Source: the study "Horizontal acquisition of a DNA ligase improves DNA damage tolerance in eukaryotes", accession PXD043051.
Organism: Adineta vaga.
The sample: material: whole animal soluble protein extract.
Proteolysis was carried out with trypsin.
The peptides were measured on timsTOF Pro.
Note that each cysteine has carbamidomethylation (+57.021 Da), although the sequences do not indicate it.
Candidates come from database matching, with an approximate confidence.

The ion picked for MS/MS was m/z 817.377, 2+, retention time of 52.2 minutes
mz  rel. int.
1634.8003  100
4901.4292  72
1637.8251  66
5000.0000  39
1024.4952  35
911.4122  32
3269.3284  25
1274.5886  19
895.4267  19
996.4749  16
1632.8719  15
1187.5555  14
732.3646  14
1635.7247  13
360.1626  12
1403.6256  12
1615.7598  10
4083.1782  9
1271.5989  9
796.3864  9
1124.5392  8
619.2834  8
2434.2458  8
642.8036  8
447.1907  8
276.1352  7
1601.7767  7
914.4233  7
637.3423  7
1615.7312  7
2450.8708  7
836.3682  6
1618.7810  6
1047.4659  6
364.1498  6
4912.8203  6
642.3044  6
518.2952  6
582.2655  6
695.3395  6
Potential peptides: {"VMESYLDDYNAVSK": "99%"}
Calculated monoisotopic mass: 1632.7341 Da; Share of listed intensity explained: 22%; Observed mass: 1632.739 Da; Order taken from the database: V1-M2, D8-Y9, N10-K14
Labelled peaks: 360.1626 -> b3+; 447.1907 -> b4+; 518.2952 -> y5+; 796.3864 -> y7+; 911.4122 -> y8+; 1024.4952 -> y9+; 1187.5555 -> y10+; 1274.5886 -> y11+; 1403.6256 -> y12+